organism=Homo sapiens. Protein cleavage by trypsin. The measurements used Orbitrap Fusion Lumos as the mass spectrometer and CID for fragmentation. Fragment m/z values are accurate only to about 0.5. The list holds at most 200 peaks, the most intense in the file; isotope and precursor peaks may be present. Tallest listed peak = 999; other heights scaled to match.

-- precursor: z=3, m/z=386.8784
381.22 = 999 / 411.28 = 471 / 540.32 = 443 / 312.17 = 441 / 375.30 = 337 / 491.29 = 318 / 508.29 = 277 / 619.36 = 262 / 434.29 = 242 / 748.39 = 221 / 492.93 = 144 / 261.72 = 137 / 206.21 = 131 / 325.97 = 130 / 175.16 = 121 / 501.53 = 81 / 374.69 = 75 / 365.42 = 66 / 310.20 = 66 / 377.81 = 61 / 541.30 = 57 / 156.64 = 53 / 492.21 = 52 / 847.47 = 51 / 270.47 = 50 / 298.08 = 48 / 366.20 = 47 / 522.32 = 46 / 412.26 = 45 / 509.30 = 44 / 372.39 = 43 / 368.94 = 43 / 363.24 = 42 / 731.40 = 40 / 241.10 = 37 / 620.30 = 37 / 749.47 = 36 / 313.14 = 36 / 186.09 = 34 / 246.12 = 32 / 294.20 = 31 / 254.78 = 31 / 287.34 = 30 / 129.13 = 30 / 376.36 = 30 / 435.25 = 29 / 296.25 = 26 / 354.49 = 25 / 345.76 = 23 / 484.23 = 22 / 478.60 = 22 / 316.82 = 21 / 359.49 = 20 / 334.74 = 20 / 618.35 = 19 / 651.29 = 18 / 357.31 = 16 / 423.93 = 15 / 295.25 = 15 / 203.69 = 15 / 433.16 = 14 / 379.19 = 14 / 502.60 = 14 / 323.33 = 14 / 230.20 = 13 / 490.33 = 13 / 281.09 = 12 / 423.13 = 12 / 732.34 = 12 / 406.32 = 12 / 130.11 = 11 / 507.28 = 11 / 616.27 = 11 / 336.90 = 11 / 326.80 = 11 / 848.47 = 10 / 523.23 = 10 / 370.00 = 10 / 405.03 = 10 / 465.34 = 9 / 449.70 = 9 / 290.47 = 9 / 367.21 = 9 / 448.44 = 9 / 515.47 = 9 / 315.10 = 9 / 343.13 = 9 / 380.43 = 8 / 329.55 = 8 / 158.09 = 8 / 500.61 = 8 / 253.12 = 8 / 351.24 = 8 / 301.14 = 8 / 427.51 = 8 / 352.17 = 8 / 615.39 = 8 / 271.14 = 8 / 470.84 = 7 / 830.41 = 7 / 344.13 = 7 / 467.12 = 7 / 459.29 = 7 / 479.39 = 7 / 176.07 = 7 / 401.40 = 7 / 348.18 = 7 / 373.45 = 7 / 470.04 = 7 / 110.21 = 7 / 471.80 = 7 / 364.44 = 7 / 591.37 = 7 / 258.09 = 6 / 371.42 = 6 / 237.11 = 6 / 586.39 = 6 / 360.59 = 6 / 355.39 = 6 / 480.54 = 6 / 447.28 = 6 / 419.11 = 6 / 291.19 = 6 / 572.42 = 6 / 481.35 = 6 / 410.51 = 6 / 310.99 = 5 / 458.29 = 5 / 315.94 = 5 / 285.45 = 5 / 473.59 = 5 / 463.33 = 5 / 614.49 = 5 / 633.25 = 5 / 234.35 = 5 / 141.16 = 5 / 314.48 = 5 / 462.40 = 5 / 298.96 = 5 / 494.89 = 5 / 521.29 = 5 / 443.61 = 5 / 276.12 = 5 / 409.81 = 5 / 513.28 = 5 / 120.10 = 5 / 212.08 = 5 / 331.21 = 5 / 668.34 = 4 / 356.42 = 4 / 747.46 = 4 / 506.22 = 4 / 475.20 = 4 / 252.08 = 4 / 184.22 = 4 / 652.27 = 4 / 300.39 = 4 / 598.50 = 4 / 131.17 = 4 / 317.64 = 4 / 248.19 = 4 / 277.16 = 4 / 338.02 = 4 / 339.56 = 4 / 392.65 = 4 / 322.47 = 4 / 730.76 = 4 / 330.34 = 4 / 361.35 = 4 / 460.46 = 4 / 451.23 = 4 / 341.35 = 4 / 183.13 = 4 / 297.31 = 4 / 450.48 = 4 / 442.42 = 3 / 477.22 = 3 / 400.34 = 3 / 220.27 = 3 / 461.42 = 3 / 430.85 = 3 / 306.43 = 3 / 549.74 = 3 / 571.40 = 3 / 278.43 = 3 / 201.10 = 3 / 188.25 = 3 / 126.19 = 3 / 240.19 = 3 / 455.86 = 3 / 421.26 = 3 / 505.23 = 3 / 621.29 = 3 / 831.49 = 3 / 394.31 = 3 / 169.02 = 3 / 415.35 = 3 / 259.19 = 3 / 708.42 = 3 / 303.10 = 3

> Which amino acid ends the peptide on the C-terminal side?
Arginine (R)

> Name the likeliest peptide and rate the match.
[TMT6plex]-GFGQEVHR
Conf.: 99%

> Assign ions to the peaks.
156.64 → y2 2+
175.16 → y1
206.21 → y3 2+
261.72 → y4-H2O 2+
287.34 → b1
294.20 → y2-H2O
310.20 → b4 2+
312.17 → y2
325.97 → y5-H2O 2+
363.24 → y6 2+
374.69 → b5 2+
381.22 → precursor-H2O 3+
411.28 → y3
412.26 → y3 isotope
434.29 → b2
435.25 → b2 isotope
491.29 → b3
492.21 → b3 isotope
492.93 → b7 2+
522.32 → y4-H2O
523.23 → y4-H2O isotope
540.32 → y4
541.30 → y4 isotope
619.36 → b4
620.30 → b4 isotope
731.40 → b5-NH3
732.34 → b5-NH3 isotope
748.39 → b5
749.47 → b5 isotope
847.47 → b6
848.47 → b6 isotope

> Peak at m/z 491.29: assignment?
The annotation at m/z 491.29 is b3, which stands for the first 3 residues (GFG), charge 1+.

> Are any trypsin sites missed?
No site was missed.

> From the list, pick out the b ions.
b1, b2, b3, b4, b5, b6 and b7.